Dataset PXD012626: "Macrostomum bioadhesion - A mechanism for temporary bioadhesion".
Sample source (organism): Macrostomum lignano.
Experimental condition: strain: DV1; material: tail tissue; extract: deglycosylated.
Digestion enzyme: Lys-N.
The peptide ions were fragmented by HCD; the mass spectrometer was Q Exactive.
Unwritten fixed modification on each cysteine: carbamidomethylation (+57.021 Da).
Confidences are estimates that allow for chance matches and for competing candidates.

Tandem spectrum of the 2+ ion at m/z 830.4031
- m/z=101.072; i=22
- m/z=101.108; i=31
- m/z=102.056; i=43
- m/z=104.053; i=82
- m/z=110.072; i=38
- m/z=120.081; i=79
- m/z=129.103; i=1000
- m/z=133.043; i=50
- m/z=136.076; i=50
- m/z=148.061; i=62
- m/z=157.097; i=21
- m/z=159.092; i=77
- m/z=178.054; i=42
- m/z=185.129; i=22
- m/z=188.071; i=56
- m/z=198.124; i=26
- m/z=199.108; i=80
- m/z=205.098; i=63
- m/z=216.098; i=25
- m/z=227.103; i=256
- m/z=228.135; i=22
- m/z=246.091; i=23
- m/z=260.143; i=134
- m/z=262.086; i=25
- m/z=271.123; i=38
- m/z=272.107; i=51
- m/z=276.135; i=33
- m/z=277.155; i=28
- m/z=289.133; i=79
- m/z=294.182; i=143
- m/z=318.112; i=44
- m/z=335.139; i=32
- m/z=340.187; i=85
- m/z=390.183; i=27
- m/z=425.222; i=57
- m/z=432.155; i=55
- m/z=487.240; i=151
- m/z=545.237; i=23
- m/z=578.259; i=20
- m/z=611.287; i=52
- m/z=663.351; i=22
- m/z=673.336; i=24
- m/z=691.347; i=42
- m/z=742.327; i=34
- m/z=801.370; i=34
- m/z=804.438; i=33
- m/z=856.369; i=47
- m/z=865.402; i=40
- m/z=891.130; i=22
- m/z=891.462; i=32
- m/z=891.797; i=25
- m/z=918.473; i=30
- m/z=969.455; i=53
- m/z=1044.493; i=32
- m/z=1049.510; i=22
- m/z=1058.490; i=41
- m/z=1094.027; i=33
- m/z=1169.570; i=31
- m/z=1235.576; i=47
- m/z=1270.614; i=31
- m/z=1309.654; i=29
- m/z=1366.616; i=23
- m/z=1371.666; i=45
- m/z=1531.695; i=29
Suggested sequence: KCTTSILNMGEMKF
Confidence: near certain
Modifications: only the fixed ones
Chemical formula: C70H118N18O22S3
Bonds covered: 11 of 13
Residues the ladder does not order: G10-E11, K13-F14
Annotation: y2 = 294.182 | imm(M) = 104.053 | b2 = 289.133 | imm(F) = 120.081 | y3 = 425.222 | int NMGE = 432.155 | y8 = 969.455 | y5 = 611.287 | b2-NH3 = 272.107 | imm(C(cam)) = 133.043 | y7 = 856.369 | b11 = 1235.576 | y12 = 1371.666 | int MGE = 318.112 | imm(E) = 102.056 | b6 = 691.347 | b2-H2O = 271.123 | y6 = 742.327 | y11 = 1270.614 | y10 = 1169.570 | a1 = 101.108 | b8 = 918.473 | y13 = 1531.695 | y2-NH3 = 277.155 | b3 = 390.183 | b6-H2O = 673.336 | b12 = 1366.616 | b9 = 1049.510 | a6 = 663.351 | b5 = 578.259